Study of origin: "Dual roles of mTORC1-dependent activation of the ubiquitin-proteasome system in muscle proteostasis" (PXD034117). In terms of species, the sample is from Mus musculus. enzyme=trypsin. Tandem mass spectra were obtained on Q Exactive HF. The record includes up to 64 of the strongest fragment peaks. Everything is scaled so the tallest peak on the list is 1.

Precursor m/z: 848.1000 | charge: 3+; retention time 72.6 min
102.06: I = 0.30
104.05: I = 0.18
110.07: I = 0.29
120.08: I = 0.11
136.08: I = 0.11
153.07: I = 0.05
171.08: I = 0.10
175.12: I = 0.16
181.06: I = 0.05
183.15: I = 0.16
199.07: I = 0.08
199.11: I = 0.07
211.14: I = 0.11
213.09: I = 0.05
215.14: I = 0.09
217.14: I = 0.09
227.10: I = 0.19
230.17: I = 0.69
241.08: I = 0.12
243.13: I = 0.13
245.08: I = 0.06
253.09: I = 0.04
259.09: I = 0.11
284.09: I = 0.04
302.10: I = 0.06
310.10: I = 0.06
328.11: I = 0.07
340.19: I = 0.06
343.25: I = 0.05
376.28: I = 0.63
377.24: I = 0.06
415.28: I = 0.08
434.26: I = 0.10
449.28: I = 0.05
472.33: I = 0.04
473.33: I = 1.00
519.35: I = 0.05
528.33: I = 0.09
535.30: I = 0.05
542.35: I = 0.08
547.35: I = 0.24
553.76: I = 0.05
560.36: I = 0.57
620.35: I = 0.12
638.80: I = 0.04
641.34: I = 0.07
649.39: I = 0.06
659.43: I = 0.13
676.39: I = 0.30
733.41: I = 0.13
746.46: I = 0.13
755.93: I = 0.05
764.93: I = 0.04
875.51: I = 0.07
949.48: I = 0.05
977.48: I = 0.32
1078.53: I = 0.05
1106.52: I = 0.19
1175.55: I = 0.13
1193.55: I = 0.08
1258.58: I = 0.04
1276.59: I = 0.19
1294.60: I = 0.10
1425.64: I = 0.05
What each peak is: 102.06 -> E immonium; 104.05 -> M immonium; 120.08 -> F immonium; 215.14 -> internal LE-CO; 230.17 -> whole tag; 241.08 -> internal EE-H2O; 243.13 -> internal LE; 245.08 -> internal DE; 259.09 -> internal EE; 284.09 -> internal EGD-H2O; 302.10 -> internal EGD; 376.28 -> y1; 377.24 -> b1; 434.26 -> b2; 473.33 -> y2; 519.35 -> a3; 542.35 -> y3-H2O; 547.35 -> b3; 560.36 -> y3; 659.43 -> y4; 676.39 -> b4; 733.41 -> b5; 746.46 -> y5; 875.51 -> y6; 949.48 -> a7; 977.48 -> b7; 1078.53 -> a8; 1106.52 -> b8; 1175.55 -> b9-H2O; 1193.55 -> b9; 1276.59 -> b10-H2O; 1294.60 -> b10; 1425.64 -> b11
ID: [+229.1629]-FGLEGDEESTMLEESVSPK[+229.1629]
Estimated probability: 0.99
PTMs: a TMT 6/10/11-plex tag on the N-terminus and a TMT 6/10/11-plex tag on K19
Calculated mass: 2541.2562 Da
Error: +8.6 ppm
Bonds covered: 16 of 18
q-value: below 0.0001
Measured neutral mass: 2541.278 Da